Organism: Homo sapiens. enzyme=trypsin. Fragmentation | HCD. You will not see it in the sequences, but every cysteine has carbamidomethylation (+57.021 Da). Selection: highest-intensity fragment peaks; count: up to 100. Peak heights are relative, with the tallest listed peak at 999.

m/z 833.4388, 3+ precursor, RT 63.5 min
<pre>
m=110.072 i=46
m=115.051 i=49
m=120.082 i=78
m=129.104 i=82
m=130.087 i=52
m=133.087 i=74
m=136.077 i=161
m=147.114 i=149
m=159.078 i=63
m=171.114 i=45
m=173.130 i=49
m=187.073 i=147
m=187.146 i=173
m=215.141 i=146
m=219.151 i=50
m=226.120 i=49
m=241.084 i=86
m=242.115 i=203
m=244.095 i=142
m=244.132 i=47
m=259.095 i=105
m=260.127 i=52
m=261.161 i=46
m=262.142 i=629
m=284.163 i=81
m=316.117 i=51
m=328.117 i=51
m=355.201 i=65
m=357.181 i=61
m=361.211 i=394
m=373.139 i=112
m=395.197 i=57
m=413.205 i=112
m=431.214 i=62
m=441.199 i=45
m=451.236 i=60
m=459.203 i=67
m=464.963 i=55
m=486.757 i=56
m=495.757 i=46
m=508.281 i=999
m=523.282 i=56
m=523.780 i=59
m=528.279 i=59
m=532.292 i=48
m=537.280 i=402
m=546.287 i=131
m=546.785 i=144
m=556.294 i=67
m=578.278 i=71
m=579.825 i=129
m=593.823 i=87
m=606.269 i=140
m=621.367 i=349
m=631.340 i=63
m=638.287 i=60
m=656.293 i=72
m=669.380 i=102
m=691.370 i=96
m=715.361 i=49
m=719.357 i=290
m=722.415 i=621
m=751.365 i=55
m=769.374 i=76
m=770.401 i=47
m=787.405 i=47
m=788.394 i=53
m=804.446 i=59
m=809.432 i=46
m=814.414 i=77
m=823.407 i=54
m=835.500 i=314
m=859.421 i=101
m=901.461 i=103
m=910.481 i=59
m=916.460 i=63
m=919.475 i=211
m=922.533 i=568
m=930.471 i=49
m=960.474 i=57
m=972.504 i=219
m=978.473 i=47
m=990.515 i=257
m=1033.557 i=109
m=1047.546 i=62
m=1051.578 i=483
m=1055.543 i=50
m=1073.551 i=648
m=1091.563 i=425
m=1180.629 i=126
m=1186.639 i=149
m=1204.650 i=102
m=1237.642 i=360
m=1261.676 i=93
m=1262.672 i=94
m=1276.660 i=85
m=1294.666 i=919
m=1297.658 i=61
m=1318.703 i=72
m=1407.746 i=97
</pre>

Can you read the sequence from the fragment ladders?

At charge 3+, a precursor m/z of 833.4388 gives a neutral mass of 2497.295 Da.

y ladder (C-terminus first), start = water + proton (19.018):
y1 147.114: +128.096 = K
y2 262.142: +115.028 = D
y3 361.211: +99.069 = V
y4 508.281: +147.070 = F
y5 621.367: +113.086 = L/I
y6 722.415: +101.048 = T
y7 835.500: +113.085 = L/I
y8 922.533: +87.033 = S
y9 1051.578: +129.045 = E
y10 1180.629: +129.051 = E
y11 1237.642: +57.013 = G
y12 1294.666: +57.024 = G
y13 1407.746: +113.080 = L/I
MH+ - last y ion: 1090.56 = unidentified residues

b ions read from the N-terminal end; the starting point is a proton (1.007):
b ion 459.203: +458.196 = unidentified residues
b ion 606.269: +147.066 = F
b ion 719.357: +113.088 = L/I
b ion 919.475: +200.118 = a gap, perhaps L/I + S, or T + V
b ion 990.515: +71.040 = A
b ion 1091.563: +101.048 = T
b ion 1204.650: +113.087 = L/I
b ion 1261.676: +57.026 = G
b ion 1318.703: +57.027 = G

Putting the steps together: <gap 458.196>FL<gap 200.118>ATLGGEESLTLFVDK. This is not a full sequence. L = Leu or Ile.

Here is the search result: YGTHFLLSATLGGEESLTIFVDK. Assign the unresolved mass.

- YGTH: calculated 458.191, observed 458.196
- LS: calculated 200.116, observed 200.118
Calculated mass 2497.274 Da; observed 2497.295 Da.

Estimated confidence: 99%
Peak identities: 508.28 y(4), 1294.67 y(12), 1073.55 b(10)-H2O, 262.14 y(2), 722.42 y(6), 922.53 y(8), 1051.58 y(9), 1091.56 b(10), 537.28 b(10)-H2O 2+, 361.21 y(3), 1237.64 y(11), 621.37 y(5), 835.50 y(7), 719.36 b(6), 990.52 b(9), 972.50 b(9)-H2O, 919.48 b(8), 242.12 internal-SAT-H2O, 187.15 internal-TL-CO, 136.08 Y immonium, 147.11 y(1), 1186.64 b(11)-H2O, 187.07 internal-GE, 215.14 internal-TL, 546.79 b(10) 2+ M+1, 244.10 internal-GGE, 606.27 b(5), 546.29 b(10) 2+, 1180.63 y(10), 373.14 internal-GGEE, 1033.56 y(9)-H2O, 259.10 internal-EE, 901.46 b(8)-H2O, 1204.65 b(11), 1407.75 y(13), 1262.67 b(12) M+1, 1261.68 b(12), 593.82 b(11)-H2O 2+, 241.08 internal-EE-H2O, 1276.66 y(12)-H2O, 129.10 y(1)-H2O, 120.08 F immonium, 1318.70 b(13), 578.28 a(5), 459.20 b(4), 159.08 internal-GT, 631.34 b(12) 2+, 357.18 internal-LGGE, 451.24 b(8)-H2O 2+, 486.76 b(9)-H2O 2+, 823.41 b(16)-H2O 2+, 260.13 internal-SAT, 130.09 y(1)-NH3, 316.12 internal-GEE, 715.36 b(14)-H2O 2+, 115.05 internal-GG, 930.47 b(18)-H2O 2+, 244.13 y(2)-H2O, 110.07 H immonium, 495.76 b(9) 2+, 261.16 internal-FL, 171.11 internal-LG